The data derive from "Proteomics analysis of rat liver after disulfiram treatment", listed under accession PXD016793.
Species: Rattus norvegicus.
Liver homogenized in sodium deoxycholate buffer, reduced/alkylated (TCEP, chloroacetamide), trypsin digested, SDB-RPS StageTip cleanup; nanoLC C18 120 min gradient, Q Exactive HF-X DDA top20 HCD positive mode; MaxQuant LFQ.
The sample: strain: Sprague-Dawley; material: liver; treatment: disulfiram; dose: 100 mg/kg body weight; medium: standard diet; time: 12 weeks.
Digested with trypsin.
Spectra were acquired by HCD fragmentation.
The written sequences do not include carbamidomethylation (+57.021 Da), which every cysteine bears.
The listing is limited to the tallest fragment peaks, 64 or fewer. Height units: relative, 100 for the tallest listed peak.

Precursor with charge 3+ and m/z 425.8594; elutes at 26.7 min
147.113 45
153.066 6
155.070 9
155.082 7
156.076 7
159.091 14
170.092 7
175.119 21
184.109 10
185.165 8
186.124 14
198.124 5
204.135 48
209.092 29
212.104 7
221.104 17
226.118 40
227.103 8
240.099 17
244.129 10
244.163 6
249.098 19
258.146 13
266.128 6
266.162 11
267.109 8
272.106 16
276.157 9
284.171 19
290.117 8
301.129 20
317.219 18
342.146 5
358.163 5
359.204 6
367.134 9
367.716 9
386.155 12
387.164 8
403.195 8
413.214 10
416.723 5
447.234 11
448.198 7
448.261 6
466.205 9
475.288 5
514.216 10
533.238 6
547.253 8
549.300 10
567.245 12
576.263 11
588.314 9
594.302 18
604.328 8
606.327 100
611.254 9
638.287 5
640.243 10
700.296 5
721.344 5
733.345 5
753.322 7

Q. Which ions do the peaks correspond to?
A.
| m/z | ion |
|---|---|
| 147.113 | y1 +K |
| 276.157 | y2 +E |
| 413.214 | y3 +H |
| 249.098 | b2 +(pyro)-QH |
| 386.155 | b3 +H |
| 514.216 | b4 +Q |
| 700.296 | b5 +W |
| 258.146 | y2-18 |
| 221.104 | a2 |
| 358.163 | a3 |
| 638.287 | p(2+) |
| 159.091 | immonium W |

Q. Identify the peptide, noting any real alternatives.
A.
1. (pyro)-QHHQWYHEK (very strong)
Probably mixed in: DKGTMLGK, 2+, precursor 425.23. Ions: y2 204.135, b2 244.129, y3 317.219, y4 448.261, b5 533.238, y6 606.327